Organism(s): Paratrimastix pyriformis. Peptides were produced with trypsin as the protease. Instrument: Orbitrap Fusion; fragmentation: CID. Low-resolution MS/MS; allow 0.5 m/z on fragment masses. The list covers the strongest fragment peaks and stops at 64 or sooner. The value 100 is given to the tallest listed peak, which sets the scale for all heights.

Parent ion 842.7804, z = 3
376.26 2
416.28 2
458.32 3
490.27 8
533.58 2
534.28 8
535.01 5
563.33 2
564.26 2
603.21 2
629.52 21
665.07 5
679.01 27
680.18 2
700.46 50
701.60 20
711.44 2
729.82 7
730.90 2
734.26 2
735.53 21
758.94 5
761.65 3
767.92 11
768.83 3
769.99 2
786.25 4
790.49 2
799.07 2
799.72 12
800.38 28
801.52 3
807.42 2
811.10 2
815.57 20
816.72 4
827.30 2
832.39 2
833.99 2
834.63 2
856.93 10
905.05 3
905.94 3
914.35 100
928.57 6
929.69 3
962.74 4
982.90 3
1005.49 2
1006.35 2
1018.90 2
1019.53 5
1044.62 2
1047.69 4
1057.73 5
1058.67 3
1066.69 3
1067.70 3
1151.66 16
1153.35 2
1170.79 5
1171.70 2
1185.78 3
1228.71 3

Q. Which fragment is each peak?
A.
y3: 490.27
y5: 700.46
y6: 815.57
y7: 928.57
y8: 1057.73
y9: 1170.79
y12^2+: 761.65
b2: 563.33
b6: 1005.49
b8^2+: 629.52
b9^2+: 679.01
b10^2+: 735.53
b11^2+: 800.38
b13^2+: 914.35
b14^2+: 962.74
y5 isotope: 701.60
y6 isotope: 816.72
y7 isotope: 929.69
y8 isotope: 1058.67
y9 isotope: 1171.70

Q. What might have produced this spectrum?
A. (+229.16)-WFPC(+57.02)GQHDVLELDPIGGK(+229.16) (confidence 99%)

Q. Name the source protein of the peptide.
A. Uncharacterized protein (PAPYR_2982, A0ABQ8UQM6), residues 8 to 25.

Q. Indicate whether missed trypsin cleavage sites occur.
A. Missed cleavages: none.